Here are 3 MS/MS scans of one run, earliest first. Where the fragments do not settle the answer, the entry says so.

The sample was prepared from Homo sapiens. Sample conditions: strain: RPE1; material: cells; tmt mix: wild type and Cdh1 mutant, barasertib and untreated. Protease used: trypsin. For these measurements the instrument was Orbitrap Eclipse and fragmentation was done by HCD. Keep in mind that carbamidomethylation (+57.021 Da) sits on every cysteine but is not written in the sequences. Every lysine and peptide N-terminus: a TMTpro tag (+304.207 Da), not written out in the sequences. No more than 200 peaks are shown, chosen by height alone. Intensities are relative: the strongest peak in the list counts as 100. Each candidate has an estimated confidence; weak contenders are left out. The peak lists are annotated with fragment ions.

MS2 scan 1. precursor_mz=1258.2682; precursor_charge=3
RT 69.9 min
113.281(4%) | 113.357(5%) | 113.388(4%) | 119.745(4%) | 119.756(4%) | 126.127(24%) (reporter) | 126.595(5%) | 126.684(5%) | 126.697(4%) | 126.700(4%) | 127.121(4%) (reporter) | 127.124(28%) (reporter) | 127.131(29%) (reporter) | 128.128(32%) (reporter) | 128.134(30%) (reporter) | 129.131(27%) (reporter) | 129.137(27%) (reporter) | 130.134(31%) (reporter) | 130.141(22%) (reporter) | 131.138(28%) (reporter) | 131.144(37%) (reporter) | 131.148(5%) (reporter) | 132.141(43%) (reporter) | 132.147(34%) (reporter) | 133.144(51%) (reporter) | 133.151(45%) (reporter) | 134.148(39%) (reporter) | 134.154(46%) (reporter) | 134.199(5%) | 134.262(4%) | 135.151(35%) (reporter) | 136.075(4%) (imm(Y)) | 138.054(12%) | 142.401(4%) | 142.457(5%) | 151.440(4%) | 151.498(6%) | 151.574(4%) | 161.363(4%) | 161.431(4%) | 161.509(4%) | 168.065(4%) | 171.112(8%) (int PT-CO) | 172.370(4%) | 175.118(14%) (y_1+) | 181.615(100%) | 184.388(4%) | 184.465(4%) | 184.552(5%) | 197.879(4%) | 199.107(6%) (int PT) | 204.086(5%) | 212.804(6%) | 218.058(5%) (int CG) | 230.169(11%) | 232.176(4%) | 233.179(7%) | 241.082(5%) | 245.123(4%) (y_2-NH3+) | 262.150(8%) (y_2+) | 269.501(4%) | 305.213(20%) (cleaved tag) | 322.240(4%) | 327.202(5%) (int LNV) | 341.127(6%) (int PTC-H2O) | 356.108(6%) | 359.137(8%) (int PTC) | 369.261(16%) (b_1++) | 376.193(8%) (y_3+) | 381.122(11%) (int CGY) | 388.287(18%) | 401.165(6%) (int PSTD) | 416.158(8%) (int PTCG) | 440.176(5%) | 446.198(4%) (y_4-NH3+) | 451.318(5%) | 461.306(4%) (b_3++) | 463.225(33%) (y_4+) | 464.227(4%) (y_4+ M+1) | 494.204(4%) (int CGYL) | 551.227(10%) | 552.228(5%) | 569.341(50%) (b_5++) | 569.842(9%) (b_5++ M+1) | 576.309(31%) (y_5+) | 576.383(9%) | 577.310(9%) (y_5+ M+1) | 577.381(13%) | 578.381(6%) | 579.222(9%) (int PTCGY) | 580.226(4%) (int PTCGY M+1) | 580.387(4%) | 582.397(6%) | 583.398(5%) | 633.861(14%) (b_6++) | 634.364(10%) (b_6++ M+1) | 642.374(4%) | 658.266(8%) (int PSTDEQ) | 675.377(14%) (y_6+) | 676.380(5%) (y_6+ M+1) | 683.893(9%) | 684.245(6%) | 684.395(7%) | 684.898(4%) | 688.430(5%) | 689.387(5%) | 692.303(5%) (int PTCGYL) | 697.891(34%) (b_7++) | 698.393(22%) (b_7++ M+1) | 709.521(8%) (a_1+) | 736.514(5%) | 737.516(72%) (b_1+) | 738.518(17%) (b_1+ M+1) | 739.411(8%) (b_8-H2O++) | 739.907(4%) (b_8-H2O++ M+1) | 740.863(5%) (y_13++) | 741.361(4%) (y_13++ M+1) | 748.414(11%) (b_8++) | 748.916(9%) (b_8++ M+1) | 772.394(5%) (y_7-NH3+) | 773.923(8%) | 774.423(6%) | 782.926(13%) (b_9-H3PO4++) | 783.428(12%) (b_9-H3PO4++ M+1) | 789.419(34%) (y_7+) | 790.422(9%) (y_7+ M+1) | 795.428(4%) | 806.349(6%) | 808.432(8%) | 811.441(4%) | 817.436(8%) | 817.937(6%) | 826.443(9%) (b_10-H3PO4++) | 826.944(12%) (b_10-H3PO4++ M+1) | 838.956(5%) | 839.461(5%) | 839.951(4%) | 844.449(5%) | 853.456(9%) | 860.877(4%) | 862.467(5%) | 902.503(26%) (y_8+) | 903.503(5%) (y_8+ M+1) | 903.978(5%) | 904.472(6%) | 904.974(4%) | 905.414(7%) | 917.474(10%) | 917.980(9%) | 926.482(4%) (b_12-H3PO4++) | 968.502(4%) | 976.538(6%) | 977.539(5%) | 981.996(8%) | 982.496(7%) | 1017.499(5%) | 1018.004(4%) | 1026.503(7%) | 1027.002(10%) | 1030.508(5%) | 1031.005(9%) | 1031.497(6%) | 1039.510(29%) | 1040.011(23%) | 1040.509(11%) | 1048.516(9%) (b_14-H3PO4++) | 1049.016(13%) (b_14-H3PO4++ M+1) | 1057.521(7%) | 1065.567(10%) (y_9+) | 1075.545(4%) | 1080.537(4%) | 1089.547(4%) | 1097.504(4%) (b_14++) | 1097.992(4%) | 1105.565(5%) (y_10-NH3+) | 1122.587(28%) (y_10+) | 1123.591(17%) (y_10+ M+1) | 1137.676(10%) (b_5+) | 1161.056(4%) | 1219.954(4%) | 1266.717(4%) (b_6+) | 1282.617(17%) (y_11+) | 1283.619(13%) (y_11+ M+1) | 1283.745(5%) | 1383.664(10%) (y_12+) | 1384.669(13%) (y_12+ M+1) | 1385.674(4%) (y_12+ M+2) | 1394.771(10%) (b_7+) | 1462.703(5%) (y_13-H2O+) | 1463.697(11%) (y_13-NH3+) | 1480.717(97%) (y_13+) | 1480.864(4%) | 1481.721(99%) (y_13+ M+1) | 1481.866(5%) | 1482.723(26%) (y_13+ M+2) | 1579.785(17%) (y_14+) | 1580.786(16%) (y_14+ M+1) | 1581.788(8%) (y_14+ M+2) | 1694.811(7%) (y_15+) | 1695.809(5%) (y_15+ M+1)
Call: KPSTDEQTS[Phospho]SAEEDVPTCGYLNVLSNSR
P(correct): 65%
Other candidates: KPSTDEQT[Phospho]SSAEEDVPTCGYLNVLSNSR - 25%; KPSTDEQTSS[Phospho]AEEDVPTCGYLNVLSNSR - 10%
These differ only in where the modification sits.
Neutral mass: 3771.783 Da

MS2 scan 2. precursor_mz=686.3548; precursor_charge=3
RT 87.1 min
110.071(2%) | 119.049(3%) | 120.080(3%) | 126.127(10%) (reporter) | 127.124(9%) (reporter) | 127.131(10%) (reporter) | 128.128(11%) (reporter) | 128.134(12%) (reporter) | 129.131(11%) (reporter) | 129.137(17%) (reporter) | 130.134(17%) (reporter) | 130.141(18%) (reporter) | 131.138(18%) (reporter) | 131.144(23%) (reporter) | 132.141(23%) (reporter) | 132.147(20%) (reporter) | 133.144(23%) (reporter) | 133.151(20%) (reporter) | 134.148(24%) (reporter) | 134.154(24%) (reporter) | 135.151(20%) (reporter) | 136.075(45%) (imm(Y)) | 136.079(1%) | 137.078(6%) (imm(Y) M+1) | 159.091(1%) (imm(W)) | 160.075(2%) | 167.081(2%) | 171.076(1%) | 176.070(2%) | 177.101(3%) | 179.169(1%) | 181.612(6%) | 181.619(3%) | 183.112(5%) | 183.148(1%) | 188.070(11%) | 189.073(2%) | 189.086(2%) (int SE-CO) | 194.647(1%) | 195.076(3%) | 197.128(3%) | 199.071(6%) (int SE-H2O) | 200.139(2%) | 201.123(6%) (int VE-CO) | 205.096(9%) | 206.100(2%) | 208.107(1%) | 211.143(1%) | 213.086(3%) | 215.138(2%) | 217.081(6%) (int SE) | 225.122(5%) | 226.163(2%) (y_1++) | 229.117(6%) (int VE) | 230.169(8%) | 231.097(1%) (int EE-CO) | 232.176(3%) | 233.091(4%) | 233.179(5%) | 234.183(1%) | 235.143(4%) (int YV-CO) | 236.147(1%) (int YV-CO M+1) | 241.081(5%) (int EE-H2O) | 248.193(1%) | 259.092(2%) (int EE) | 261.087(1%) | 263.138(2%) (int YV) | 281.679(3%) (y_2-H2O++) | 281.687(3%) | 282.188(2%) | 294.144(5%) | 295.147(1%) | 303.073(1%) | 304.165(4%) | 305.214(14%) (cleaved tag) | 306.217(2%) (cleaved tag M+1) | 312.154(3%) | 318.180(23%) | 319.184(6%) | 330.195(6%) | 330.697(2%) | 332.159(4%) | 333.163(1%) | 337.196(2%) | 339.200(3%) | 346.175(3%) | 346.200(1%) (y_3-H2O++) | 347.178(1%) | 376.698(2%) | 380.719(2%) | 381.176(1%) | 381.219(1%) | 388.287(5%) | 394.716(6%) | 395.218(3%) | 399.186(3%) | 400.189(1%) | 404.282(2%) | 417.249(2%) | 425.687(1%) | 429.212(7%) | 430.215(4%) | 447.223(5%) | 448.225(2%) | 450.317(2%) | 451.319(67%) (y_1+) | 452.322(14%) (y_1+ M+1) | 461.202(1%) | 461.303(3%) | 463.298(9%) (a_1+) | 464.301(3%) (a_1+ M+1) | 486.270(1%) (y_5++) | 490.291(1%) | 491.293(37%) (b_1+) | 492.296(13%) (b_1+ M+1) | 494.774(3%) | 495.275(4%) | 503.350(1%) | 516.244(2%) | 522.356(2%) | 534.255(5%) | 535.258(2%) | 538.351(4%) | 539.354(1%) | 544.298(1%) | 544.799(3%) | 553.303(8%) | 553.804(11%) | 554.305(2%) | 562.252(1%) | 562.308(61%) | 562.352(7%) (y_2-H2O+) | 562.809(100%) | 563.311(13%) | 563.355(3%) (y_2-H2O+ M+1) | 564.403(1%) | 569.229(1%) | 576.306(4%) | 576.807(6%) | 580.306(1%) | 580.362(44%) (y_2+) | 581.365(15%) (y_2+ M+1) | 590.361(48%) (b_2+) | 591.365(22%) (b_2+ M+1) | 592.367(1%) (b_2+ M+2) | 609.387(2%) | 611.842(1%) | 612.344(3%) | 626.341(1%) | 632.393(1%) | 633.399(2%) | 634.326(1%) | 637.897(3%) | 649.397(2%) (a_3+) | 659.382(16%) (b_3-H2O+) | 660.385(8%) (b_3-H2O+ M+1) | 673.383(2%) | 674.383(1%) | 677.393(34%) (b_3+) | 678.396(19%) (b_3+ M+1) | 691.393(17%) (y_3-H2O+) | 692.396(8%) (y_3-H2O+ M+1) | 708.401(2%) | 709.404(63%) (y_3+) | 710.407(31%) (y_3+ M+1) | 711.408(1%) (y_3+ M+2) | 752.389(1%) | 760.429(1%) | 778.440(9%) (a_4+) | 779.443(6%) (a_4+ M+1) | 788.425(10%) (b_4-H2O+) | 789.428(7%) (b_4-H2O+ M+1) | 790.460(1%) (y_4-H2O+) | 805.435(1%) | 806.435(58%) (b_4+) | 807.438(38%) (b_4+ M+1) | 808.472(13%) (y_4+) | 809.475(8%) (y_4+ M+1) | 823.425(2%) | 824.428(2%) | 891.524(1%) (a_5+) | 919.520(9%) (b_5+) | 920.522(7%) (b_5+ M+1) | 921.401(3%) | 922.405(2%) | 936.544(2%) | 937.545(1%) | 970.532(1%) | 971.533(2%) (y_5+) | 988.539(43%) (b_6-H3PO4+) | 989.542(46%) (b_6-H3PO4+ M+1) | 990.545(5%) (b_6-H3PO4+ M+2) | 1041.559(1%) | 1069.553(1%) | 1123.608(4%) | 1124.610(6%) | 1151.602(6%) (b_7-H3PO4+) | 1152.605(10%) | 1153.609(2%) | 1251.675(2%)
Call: WVSELS[Phospho]YVEEK
P(correct): 99%
Neutral mass: 2056.043 Da; Residues the ladder does not order: none

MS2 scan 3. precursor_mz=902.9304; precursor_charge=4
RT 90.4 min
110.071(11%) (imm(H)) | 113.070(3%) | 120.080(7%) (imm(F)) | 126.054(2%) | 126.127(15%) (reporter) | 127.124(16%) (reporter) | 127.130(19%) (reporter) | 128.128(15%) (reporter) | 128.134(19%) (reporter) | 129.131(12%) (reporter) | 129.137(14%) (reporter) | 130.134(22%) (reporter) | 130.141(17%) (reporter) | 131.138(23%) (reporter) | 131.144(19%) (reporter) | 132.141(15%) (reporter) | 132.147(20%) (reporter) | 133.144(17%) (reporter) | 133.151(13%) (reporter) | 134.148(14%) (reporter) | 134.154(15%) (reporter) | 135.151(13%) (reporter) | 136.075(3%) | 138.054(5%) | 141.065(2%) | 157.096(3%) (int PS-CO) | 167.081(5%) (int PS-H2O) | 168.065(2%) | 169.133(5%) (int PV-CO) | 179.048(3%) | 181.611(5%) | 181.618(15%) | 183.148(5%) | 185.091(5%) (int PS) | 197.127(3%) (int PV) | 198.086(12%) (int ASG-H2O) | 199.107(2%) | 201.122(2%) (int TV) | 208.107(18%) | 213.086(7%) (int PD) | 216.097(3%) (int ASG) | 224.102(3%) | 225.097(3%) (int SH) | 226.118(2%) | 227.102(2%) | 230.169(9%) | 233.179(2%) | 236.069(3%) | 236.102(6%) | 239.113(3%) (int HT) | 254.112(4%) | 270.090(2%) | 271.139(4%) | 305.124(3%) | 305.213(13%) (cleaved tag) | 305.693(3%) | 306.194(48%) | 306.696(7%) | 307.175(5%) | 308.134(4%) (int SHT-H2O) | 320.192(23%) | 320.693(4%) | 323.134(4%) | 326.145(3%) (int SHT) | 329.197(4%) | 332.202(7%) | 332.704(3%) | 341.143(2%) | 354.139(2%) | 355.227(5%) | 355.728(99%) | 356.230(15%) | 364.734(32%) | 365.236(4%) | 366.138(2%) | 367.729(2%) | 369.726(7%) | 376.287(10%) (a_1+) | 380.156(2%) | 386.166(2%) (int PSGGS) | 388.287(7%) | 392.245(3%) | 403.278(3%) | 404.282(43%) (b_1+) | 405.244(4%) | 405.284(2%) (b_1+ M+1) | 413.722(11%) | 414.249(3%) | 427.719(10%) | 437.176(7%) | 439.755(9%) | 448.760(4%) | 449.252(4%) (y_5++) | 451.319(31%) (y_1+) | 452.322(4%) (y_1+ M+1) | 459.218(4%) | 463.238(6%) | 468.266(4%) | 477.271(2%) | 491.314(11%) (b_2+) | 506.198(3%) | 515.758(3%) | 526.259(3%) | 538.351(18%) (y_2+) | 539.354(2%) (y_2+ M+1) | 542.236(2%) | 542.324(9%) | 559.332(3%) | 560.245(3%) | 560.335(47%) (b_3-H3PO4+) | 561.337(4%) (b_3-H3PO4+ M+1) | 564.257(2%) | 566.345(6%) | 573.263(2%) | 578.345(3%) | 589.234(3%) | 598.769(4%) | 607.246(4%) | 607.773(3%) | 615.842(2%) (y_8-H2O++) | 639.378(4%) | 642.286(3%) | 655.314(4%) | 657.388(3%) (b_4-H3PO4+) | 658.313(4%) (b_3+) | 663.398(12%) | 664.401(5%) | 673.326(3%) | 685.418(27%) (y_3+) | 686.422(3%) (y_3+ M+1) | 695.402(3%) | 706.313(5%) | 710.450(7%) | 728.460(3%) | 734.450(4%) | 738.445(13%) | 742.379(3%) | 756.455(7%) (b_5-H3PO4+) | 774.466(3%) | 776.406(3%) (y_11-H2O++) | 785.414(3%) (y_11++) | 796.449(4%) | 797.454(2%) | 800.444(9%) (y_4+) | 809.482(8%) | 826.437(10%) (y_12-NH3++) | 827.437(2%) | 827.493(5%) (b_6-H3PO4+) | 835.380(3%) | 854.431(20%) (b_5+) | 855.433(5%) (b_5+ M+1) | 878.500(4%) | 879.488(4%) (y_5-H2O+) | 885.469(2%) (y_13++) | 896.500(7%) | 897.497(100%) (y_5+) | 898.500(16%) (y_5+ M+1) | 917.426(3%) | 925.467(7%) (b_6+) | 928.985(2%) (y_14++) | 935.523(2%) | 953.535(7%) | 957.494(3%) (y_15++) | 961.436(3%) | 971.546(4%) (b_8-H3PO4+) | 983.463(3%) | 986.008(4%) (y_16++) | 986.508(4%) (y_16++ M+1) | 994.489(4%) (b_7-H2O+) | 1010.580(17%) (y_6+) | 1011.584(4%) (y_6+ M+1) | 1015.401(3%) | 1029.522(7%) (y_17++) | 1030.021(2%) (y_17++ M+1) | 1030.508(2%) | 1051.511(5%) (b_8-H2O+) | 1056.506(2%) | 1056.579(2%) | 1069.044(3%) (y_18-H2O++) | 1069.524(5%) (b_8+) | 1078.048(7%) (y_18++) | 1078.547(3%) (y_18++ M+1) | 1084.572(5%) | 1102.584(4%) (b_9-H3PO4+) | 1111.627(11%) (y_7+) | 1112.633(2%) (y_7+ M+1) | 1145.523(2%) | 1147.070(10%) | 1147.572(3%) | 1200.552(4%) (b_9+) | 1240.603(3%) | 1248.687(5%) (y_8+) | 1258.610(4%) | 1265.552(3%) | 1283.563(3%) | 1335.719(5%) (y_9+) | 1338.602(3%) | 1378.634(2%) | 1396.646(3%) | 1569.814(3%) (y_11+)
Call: VSS[Phospho]PVASGMSS[Phospho]PSGGSTVSFSHTLPDFSK
P(correct): 75%
Other candidates: VSS[Phospho]PVASGMS[Phospho]SPSGGSTVSFSHTLPDFSK - 20%
These differ only in where the modification sits.
Neutral mass: 3607.692 Da